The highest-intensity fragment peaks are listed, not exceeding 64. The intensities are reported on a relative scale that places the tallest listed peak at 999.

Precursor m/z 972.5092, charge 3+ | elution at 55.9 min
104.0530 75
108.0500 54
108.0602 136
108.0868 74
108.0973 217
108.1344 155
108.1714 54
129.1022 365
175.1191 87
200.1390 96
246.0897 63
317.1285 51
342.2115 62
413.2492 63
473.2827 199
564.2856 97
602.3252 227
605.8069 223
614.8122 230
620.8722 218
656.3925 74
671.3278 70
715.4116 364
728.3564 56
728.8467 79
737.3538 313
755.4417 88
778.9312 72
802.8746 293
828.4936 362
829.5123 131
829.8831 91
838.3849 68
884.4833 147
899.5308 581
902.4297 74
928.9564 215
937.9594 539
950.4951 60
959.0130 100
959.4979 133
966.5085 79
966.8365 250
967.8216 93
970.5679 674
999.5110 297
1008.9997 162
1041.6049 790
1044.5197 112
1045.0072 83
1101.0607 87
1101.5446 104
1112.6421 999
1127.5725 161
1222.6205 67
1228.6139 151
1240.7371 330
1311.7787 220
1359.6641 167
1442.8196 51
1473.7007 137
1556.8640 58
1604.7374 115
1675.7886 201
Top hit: LGVRESLEDQTMNMAKAAAALIEANIR, probability 99%
Elemental formula: C122H211N37O41S2
Share of listed intensity explained: 85%
Bonds covered: 18 of 26
Protein: L-fucose isomerase (fucI, B2UN39)
Protein positions: 19-45
Taxon: Akkermansia muciniphila
Precursor neutral mass: 2914.506 Da
Fragment matches:
y11	1112.6421
y10	1041.6049
y9	970.5679
y8	899.5308
b17 2+	937.9594
y6	715.4116
y7	828.4936
y12	1240.7371
b13 2+	737.3538
b9	999.5110
b14 2+	802.8746
precursor-NH3 3+	966.8365
b11 2+	614.8122
y5	602.3252
b11-H2O 2+	605.8069
y13	1311.7787
y12 2+	620.8722
b17-H2O 2+	928.9564
b15	1675.7886
y4	473.2827
b12	1359.6641
b19 2+	1008.9997
b10	1127.5725
b11	1228.6139
b8	884.4833
b13	1473.7007
b14	1604.7374
b20 2+	1044.5197
y18 2+	959.0130
b10 2+	564.2856
internal AK	200.1390
b15-NH3 2+	829.8831
b7	755.4417
y1	175.1191
b21 2+	1101.0607
b13-NH3 2+	728.8467
precursor-H2O 3+	966.5085
immonium M	104.0530
y13 2+	656.3925
y15 2+	778.9312
b12-H2O 2+	671.3278
b15 2+	838.3849
internal MN	246.0897
internal AKAA	342.2115
y18-NH3 2+	950.4951
y15	1556.8640
b13-H2O 2+	728.3564
y14	1442.8196
internal NMA	317.1285

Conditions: Material from Akkermansia muciniphila ATCC BAA-835 was analysed. Sample conditions: strain: MucT (ATCC BAA-835); material: cells; medium: basal medium; treatment: vehicle control; time: 12 h. Proteolysis was carried out with trypsin. Peptides were fragmented with HCD and the spectra were recorded on Orbitrap Exploris 480.